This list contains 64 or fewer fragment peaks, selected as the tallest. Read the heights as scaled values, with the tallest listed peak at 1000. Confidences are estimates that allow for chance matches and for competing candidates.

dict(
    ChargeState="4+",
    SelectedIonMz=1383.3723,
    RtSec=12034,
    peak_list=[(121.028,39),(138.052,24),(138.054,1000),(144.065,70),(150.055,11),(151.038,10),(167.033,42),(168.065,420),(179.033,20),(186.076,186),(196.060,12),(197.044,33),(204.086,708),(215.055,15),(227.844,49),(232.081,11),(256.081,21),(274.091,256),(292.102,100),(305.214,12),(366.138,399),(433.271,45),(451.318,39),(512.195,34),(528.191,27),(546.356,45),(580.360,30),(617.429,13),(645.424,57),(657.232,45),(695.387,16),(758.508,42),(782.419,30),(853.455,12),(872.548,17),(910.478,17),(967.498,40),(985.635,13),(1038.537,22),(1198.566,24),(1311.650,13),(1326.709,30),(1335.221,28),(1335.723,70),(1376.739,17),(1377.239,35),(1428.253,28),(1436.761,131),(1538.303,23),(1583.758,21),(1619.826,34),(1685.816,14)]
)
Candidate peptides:
#1 (tmtpro)-QLVLNLTGNTLC(cam)AGGASDEK(tmtpro) plus an N-glycan near 2861 Da; its composition is open (good, 90%)
Neutral mass: 5529.460 Da
Fragment ions: y1 at 451.32, y2 at 580.36, y3 at 695.39, y4 at 782.42, y5 at 853.46, y6 at 910.48, y7 at 967.50, y8 at 1038.54, y9 at 1198.57, y10 at 1311.65, y13 at 1583.76, b1 at 433.27, b2 at 546.36, b3 at 645.42, b4 at 758.51, b5 at 872.55, b6 at 985.64, a3 at 617.43, oxonium HexNAc fragment at 138.05, oxonium HexNAc fragment at 144.07, oxonium HexNAc-2H2O at 168.07, oxonium HexNAc-H2O at 186.08, oxonium HexNAc at 204.09, oxonium NeuAc-H2O at 274.09, oxonium NeuAc at 292.10, oxonium HexHexNAc at 366.14, oxonium Hex2HexNAc at 528.19, oxonium HexHexNAcNeuAc at 657.23, Y0^2 at 1335.22, Y1^2 at 1436.76, Y2^2 at 1538.30, tag ion at 305.21, Y0^2 13C at 1335.72

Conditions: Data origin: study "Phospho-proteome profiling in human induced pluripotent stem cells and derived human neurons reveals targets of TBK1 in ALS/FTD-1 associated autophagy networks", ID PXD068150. The sample is from Homo sapiens. Sample details: method: TMTpro 18-plex, Orbitrap HCD MS2. Peptides were generated by digestion with trypsin. Peptides were fragmented with HCD.